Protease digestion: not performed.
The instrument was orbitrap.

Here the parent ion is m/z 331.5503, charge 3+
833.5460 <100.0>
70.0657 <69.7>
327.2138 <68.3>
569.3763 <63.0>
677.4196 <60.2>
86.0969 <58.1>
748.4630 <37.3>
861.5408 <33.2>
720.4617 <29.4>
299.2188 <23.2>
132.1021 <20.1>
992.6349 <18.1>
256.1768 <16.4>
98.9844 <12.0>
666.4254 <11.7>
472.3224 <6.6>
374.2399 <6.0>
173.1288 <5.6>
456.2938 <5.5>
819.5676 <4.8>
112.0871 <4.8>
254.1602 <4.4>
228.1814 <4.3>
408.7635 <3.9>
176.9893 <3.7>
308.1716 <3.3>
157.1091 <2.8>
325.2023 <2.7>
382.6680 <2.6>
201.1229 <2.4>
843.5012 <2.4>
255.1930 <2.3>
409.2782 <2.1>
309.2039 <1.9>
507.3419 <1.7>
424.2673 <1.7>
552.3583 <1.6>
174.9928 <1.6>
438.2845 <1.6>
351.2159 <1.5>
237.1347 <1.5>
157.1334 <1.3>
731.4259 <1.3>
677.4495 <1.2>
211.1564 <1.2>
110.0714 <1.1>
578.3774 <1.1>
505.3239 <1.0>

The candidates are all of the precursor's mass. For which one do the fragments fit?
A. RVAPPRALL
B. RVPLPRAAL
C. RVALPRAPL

Chosen: A (RVAPPRALL).

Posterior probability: 99%
Peak annotations: 70.07 is imm P, 86.10 is imm L/I, 112.09 is imm R-NH3, 132.10 is y1, 228.18 is a2, 254.16 is internal PR, 256.18 is b2, 299.22 is a3, 309.20 is b3-H2O, 325.20 is y6-NH3^2, 327.21 is b3, 351.22 is internal PPR, 424.27 is b4, 438.28 is internal PRAL, 472.32 is y4, 569.38 is y5, 666.43 is y6, 677.42 is b6, 720.46 is a7, 731.43 is b7-NH3, 748.46 is b7, 833.55 is a8, 861.54 is b8, 992.63 is precursor